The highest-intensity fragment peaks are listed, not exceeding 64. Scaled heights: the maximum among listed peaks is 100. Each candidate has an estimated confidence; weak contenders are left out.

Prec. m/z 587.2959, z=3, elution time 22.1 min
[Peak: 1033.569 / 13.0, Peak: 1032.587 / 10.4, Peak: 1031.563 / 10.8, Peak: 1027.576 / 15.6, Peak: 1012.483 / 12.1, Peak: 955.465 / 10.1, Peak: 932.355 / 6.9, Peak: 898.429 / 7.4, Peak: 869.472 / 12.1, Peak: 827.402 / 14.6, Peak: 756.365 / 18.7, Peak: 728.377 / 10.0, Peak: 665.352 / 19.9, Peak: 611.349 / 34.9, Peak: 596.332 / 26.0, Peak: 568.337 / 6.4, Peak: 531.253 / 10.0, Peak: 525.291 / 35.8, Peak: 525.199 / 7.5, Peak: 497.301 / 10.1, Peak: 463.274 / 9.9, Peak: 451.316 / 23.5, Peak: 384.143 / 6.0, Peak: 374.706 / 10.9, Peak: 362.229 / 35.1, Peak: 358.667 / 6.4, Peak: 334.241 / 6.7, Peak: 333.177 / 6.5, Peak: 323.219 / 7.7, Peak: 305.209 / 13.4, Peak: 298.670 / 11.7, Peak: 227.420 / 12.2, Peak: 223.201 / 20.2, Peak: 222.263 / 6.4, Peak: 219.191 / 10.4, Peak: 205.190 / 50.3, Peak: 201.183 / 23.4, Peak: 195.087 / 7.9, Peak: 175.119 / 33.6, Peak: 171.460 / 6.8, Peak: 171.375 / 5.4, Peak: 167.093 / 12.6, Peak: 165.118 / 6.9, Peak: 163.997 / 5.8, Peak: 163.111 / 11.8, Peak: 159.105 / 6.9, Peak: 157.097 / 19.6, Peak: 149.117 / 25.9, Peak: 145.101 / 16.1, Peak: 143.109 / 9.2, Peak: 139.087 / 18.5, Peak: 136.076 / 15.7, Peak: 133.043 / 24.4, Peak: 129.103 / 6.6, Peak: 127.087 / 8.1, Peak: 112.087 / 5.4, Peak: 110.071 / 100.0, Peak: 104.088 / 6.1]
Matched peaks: y1 (451.32); y2 (611.35); y3++ (374.71); b1 (362.23); b2 (525.29); b3 (596.33); b4 (756.37); b5 (827.40); b6 (898.43); b7 (955.47); b8 (1012.48); a1 (334.24); a2 (497.30); a3 (568.34); int. GH-CO (167.09); int. GH (195.09); imm. H (110.07); imm. C(cam) (133.04); imm. Y (136.08); whole tag (305.21)
Possible identities:
  (itraq8)-GYAC(cam)AAGGHC(cam)K(itraq8) [0.99]
PTMs: an iTRAQ 8-plex tag on the N-terminus, carbamidomethylation on C4, carbamidomethylation on C10 and an iTRAQ 8-plex tag on K11; Molecular formula: C60[13C]14H118N22[15N]2O21S2; Calculated monoisotopic mass: 1758.8755 Da; Explained intensity: 47%; Bond coverage: 10 of 10; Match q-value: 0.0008; Source protein: Granulin (GRN, A0A452G5W1); Species: Capra hircus

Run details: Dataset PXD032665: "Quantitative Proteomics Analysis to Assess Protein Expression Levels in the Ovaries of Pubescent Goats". Sample species: Capra hircus. Recorded for this sample: strain: Anhui white goat; material: ovary; itraq mix: prepubertal and pubertal ovaries. Protein cleavage by trypsin. Instrument: Q Exactive HF.